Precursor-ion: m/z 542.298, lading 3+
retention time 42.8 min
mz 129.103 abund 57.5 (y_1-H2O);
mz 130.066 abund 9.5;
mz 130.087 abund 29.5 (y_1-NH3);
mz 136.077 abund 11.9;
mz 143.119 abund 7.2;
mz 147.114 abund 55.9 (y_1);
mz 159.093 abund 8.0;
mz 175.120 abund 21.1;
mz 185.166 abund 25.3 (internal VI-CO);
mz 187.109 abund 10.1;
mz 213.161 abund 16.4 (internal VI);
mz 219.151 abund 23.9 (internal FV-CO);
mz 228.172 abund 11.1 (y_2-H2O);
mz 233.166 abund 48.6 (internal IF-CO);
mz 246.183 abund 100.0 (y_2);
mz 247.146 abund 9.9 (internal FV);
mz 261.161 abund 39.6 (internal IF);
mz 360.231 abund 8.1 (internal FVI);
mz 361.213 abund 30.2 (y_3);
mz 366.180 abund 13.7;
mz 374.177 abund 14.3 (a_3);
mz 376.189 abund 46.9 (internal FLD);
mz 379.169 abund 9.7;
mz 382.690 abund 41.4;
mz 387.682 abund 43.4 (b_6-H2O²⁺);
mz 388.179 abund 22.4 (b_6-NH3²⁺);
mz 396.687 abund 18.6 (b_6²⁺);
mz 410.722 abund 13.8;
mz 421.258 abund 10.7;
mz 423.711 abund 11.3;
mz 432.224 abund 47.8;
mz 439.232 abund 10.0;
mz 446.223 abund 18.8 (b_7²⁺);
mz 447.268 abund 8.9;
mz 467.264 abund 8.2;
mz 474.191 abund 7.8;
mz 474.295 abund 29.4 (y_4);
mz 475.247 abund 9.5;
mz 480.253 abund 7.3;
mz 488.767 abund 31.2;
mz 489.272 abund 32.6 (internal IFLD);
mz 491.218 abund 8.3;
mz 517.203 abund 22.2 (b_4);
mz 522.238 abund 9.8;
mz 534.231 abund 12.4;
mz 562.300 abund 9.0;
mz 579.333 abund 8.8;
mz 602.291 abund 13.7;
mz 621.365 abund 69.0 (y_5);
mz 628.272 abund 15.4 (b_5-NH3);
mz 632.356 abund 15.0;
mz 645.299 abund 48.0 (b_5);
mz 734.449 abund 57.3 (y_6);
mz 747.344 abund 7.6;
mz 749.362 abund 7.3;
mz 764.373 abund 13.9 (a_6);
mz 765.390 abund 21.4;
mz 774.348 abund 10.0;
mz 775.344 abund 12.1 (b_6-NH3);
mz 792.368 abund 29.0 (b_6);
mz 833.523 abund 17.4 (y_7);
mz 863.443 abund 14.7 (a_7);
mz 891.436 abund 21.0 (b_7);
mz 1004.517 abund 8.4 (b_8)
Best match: (carb)-SDRDKFVIFLDVK
Conf.: 65%
Other contenders: SDRDK(carb)FVIFLDVK (prob. 20%)

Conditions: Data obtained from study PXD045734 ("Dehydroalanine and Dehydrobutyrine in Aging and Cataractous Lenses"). Sampled organism(s): Homo sapiens. Sample details: material: lens fiber cells; extract: urea-insoluble fraction. Cleaved with trypsin. Data were collected with HCD fragmentation on Q Exactive.